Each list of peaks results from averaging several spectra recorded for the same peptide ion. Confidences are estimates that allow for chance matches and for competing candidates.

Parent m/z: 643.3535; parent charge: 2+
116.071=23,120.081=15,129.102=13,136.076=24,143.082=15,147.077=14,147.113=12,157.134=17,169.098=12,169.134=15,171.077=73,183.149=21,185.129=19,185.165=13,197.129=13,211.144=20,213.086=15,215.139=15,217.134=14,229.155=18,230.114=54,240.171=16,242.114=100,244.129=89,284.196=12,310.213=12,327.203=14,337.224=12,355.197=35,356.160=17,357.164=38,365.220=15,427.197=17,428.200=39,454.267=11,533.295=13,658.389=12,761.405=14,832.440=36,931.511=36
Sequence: [+42.0106]-QAIVAEVSEVAK
Confidence in the match: secure, 99%
Modifications: acetylation on the N-terminus | Formula: C56H96N14O20 | Theoretical neutral mass: 1284.6925 Da
Matched peaks: 242.114: b_2+, 171.077: b_1+, 931.511: y_9+, 832.440: y_8+, 355.197: b_3+, 143.082: a_1+, 327.203: a_3+, 761.405: y_7+, 533.295: y_5+, 129.102: y_1-H2O+, 284.196: internal AIV, 147.113: y_1+, 454.267: b_4+

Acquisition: The sample was taken from Escherichia coli. Ion dissociation was performed by HCD.